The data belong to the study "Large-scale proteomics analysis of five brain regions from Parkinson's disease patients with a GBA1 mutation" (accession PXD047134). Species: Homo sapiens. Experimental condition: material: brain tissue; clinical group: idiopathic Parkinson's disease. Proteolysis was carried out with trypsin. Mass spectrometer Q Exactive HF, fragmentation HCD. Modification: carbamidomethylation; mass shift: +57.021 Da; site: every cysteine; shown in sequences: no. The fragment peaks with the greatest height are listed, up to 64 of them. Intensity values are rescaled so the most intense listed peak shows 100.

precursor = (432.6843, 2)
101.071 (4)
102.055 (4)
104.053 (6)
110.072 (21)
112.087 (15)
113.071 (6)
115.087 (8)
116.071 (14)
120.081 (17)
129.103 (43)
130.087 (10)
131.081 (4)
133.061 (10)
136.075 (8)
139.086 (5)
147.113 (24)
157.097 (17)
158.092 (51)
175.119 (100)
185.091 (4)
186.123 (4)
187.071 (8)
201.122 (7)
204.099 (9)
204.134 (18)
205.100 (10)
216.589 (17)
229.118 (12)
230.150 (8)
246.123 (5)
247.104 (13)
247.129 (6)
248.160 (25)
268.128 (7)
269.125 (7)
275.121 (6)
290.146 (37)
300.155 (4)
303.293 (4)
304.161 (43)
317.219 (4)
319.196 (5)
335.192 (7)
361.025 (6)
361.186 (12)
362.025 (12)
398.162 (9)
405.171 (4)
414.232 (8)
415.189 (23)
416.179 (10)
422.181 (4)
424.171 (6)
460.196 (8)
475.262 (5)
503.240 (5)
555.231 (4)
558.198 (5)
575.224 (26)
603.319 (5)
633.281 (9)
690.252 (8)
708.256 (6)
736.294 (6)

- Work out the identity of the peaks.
  y1 +R 175.12, y2 +D 290.15, y3 +D 405.17, y6 +GMD 708.26, b4 460.20, b5 +D 575.22, b6 +D 690.25, y1-NH3 158.09, b5-NH3 558.20, prec-NH3^2 424.17, imm M 104.05, imm R-NH3 112.09

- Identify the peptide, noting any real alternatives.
  * RGMDDDR: 0.98